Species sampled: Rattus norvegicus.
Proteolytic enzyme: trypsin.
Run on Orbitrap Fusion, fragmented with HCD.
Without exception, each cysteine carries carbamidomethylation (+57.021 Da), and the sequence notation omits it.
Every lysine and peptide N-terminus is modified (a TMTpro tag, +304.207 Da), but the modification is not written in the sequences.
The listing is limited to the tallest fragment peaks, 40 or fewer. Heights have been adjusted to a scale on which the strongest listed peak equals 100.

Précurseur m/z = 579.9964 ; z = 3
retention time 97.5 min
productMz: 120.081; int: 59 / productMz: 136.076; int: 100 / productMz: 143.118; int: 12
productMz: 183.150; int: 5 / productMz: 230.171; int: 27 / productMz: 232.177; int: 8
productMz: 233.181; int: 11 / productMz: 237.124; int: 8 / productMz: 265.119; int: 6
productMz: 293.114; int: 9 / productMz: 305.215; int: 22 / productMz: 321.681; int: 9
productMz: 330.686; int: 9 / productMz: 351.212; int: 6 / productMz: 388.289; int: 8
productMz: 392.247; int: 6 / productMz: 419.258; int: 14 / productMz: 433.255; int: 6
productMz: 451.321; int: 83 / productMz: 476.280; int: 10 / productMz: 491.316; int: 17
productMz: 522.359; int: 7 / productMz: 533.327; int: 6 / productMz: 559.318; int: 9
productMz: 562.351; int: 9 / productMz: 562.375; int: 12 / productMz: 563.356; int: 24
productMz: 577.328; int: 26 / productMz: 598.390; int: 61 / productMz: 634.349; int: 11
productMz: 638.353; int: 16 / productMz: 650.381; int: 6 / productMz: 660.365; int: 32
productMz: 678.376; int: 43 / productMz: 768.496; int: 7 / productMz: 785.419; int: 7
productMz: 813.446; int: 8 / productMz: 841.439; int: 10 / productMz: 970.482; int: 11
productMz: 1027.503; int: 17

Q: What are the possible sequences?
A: NGTTYEGIFK (very high, 99%)

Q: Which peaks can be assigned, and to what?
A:
F immonium	120.081
Y immonium	136.076
int(TY-CO)	237.124
int(TY)	265.119
int(YE)	293.114
tag ion	305.215
b1+	419.258
y1+	451.321
b2+	476.280
b3-H2O+	559.318
b3+	577.328
y2+	598.390
a4+	650.381
y9++	660.365
b4+	678.376
y4+	768.496
a5+	813.446
b5+	841.439
b6+	970.482
b7+	1027.503

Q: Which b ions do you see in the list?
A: b1, b2, b3, b4, b5, b6 and b7.

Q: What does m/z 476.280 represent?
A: Peak m/z 476.280 -> b2+: the first 2 residues (NG), charge 1+.